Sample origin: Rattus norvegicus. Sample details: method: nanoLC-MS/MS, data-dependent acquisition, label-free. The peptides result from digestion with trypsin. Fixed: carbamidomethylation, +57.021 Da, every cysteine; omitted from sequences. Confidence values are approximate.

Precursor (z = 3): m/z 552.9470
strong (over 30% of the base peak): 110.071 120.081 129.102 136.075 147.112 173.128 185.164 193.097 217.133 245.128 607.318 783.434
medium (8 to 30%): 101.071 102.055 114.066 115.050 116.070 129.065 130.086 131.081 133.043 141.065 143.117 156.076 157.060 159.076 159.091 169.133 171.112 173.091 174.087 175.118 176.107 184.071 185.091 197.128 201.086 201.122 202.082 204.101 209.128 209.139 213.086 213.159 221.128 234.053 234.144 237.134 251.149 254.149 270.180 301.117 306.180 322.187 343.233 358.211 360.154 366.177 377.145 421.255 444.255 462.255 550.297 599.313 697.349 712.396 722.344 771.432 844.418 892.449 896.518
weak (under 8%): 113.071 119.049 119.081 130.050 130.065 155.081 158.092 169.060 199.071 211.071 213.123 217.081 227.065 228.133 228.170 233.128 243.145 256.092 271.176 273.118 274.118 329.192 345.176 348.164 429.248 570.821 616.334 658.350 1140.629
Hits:
1) NSAEDPFIAIHVESK 0.99
Modified residues: none
Calculated mass: 1655.8155 Da
Intensity explained: 39%
Bonds covered: 10 of 14
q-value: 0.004
Neutral mass: 1655.819 Da
Specificity: one end was not made by the enzyme
Order not shown by the fragments: N1-S2, E4-D5, P6-F7, V12-E13
Assigned peaks: 147.11 = y1; 234.14 = y2; 462.26 = y4; 599.31 = y5; 712.40 = y6; 783.43 = y7; 896.52 = y8; 1140.63 = y10; 570.82 = y10(2+); 202.08 = b2; 273.12 = b3; 129.10 = y1-H2O; 130.09 = y1-NH3; 345.18 = y3-H2O; 173.09 = y3-H2O(2+); 184.07 = b2-H2O; 256.09 = b3-NH3; 174.09 = a2; 322.19 = internal AIH; 348.16 = internal HVE-H2O; 358.21 = internal PFI; 360.15 = internal DPF; 366.18 = internal HVE; 421.26 = internal AIHV; 429.25 = internal PFIA; 102.06 = imm(E); 110.07 = imm(H); 120.08 = imm(F)